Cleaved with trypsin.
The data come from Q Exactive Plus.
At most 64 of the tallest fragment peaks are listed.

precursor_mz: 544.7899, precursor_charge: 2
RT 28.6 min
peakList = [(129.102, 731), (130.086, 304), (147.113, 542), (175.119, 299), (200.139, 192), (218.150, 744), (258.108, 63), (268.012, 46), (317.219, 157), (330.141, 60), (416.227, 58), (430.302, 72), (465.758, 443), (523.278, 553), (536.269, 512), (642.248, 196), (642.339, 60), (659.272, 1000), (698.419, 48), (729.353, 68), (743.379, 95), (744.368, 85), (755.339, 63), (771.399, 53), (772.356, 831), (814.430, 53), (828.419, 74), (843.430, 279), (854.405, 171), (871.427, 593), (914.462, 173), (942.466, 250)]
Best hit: (+43.01)-TRDNEIVAK
Assignment confidence: highly likely, 85%
Other candidates: anything else (less likely, 15%)
Mods: carbamylation on the N-terminus
Theoretical neutral mass: 1087.5622 Da
Share of listed intensity explained: 71%
Bonds covered: 4 of 8
Peaks accounted for: 129.102 = y1-18, 130.086 = y1-17, 147.113 = y1, 200.139 = y2-18, 218.150 = y2, 317.219 = y3, 330.141 = b5(2+), 430.302 = y4, 642.248 = b5-17, 659.272 = b5, 744.368 = a6, 755.339 = b6-17, 772.356 = b6, 843.430 = a7, 854.405 = b7-17, 871.427 = b7, 942.466 = b8